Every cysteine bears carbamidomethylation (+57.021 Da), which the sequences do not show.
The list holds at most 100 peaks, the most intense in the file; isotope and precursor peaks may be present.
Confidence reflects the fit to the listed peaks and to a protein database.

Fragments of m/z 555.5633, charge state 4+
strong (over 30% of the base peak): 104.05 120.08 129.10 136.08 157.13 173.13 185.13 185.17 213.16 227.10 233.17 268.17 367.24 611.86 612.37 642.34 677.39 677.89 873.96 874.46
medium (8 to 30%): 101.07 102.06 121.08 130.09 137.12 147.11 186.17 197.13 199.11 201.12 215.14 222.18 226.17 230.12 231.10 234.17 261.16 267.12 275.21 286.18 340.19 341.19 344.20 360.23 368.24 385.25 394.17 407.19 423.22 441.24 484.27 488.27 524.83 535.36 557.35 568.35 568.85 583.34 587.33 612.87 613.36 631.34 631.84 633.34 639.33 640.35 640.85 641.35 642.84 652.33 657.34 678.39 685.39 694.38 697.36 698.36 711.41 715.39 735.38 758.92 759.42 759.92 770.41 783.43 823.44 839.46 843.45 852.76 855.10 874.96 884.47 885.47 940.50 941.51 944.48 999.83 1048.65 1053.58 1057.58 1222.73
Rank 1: VIFITEYMSSGSLKQFLKK
Confidence: very strong
Chemical formula: C104H167N23O28S; Calculated monoisotopic mass: 2218.2072 Da; Cleavages seen: 12 of 18; Source protein: Nuclear receptor-binding protein (NRBP1, Q9UHY1); Location: 146-164; Precursor neutral mass: 2218.224 Da; Order not fixed by the main ion series: V1-I2, G11-Q15, F16-L17
Assigned peaks: Q immonium = 101.07 | E immonium = 102.06 | M immonium = 104.05 | F immonium = 120.08 | F immonium isotope = 121.08 | y1-H2O = 129.10 | y1-NH3 = 130.09 | Y immonium = 136.08 | y1 = 147.11 | a2 = 185.17 | a2 isotope = 186.17 | b2 = 213.16 | y2 = 275.21 | b3 = 360.23 | int(TEY) = 394.17 | y9++ = 524.83 | y4 = 535.36 | y10++ = 568.35 | y10++ isotope = 568.85 | y11++ = 611.86 | y11++ isotope = 612.37 | y11++ 2nd isotope = 612.87 | y12++ = 677.39 | y12++ isotope = 677.89 | y12++ 2nd isotope = 678.39 | b6-H2O = 685.39 | y13++ = 758.92 | y13++ isotope = 759.42 | y13++ 2nd isotope = 759.92 | y14++ = 823.44 | y15++ = 873.96 | y15++ isotope = 874.46 | y15++ 2nd isotope = 874.96 | y9 = 1048.65 | y11 = 1222.73

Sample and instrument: Organism: Homo sapiens. Sample conditions: extract: whole proteome; method: triplex SILAC (light/medium/heavy), basic reversed-phase fractionation, Q Exactive; silac mix: light DMSO, medium lenalidomide 1 uM, heavy lenalidomide 10 uM; fraction: 15. Enzyme: trypsin. Fragmentation = HCD.